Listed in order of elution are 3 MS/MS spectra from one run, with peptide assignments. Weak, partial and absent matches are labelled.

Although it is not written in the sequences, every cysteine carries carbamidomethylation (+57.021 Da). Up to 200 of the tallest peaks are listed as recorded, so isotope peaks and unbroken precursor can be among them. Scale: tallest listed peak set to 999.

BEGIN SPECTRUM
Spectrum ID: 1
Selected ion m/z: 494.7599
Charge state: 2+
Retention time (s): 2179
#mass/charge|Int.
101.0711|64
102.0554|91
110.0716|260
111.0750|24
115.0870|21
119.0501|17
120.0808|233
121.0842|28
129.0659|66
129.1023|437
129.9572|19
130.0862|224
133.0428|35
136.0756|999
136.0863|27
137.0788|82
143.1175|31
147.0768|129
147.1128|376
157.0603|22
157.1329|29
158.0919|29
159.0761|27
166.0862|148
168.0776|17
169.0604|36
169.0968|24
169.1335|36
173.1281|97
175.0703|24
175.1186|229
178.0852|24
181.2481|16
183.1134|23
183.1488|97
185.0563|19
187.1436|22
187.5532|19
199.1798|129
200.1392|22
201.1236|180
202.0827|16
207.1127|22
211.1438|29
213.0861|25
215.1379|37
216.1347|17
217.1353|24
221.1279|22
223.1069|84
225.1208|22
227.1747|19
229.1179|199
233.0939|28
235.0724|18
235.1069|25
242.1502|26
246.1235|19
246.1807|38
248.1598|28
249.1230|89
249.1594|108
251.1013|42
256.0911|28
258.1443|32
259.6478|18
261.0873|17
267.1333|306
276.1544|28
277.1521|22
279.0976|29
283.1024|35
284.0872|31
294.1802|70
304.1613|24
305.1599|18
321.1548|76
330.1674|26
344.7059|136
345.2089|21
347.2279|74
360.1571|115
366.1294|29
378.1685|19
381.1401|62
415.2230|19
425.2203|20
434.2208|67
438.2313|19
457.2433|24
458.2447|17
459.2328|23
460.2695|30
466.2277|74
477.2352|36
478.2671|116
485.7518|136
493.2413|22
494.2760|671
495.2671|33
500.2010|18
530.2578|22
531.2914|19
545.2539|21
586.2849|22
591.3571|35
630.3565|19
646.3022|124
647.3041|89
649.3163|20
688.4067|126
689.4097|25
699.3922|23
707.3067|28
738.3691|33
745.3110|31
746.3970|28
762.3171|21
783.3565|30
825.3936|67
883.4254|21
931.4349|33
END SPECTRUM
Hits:
  QGDPIMTVK, probability 0.99
PTMs: none | Calculated monoisotopic mass: 987.5059 Da | Precursor error: -0.7 ppm | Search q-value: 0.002 | Taxon: Homo sapiens | Measured neutral mass: 987.505 Da
What each peak is:
a1 101.0711
y1-H2O 129.1023
y1-NH3 130.0862
y1 147.1128
a2 158.0919
b2-H2O 168.0776
b2-NH3 169.0604
y2 246.1807
b3-H2O 283.1024
b3-NH3 284.0872
y6++ 344.7059
y6++ 13C 345.2089
y3 347.2279
b4-NH3 381.1401
y4 478.2671
precursor-H2O++ 485.7518
y5 591.3571
y6 688.4067
y6 13C 689.4097

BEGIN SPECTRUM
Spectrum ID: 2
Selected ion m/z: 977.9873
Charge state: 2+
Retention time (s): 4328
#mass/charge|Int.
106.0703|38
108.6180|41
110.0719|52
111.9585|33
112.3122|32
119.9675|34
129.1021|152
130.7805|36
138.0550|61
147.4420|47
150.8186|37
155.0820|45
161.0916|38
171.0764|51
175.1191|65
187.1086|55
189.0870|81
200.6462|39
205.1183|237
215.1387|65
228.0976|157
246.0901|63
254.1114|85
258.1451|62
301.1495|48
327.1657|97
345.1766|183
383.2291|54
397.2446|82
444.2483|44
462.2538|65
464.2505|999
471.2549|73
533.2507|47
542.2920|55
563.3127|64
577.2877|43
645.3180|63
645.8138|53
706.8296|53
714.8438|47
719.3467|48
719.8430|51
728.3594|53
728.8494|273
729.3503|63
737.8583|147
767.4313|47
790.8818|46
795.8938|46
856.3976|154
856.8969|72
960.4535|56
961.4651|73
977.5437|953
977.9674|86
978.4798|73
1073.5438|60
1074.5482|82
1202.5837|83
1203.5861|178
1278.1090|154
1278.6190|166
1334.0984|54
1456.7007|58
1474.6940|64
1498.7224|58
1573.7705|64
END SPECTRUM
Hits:
  KESPGCLEASVTFNLFR, probability 0.55
  anything else, probability 0.45
Measured neutral mass: 1953.960 Da
What each peak is:
y1 175.1191
b2 258.1451
b3-H2O 327.1657
b3 345.1766
y12 1456.7007

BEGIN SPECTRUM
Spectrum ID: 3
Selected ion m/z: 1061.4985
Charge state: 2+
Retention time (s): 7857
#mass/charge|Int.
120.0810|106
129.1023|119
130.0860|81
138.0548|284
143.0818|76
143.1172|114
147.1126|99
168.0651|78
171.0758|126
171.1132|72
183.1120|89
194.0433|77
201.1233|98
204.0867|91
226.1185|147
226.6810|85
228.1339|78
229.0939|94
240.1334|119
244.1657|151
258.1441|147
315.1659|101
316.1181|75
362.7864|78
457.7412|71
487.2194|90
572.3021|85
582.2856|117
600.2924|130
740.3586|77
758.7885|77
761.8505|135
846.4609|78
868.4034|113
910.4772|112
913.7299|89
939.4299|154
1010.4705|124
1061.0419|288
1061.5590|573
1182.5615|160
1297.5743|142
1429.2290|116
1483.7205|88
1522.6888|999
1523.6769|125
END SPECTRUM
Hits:
  LSGLGGDPGADATAAYQELCR, probability 0.90
PTMs: only the fixed ones | Calculated monoisotopic mass: 2120.9797 Da | Precursor error: +1.3 ppm | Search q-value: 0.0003 | Taxon: Homo sapiens | Measured neutral mass: 2120.982 Da
What each peak is:
int AA 143.0818
int GL-CO 143.1172
int GL 171.1132
b2-H2O 183.1120
b2 201.1233
int PGA 226.1185
int GLG 228.1339
b3-H2O 240.1334
b3 258.1441
int SGLG 315.1659
a7 572.3021
b7-H2O 582.2856
b7 600.2924
y14++ 761.8505
y6 868.4034
y7 939.4299
y8 1010.4705
y10 1182.5615
y11 1297.5743
y14 1522.6888

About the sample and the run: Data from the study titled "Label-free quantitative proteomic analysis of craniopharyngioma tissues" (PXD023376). Organism(s): Homo sapiens. Label-free proteomic comparison of the two craniopharyngioma subtypes, adamantinomatous (ACP) and papillary (PCP), using frozen tumor tissue. Six ACP and six PCP tumors were each analysed by single-run LC-MS/MS to find subtype-associated protein changes. Frozen tumor tissue digested with trypsin; label-free nanoLC-MS/MS on Ultimate 3000 RSLC with EASY-Spray C18 50 cm column coupled to Q Exactive Plus, data-dependent top-15 HCD acquisition. Cleaved with trypsin. Measured on Q Exactive Plus (HCD).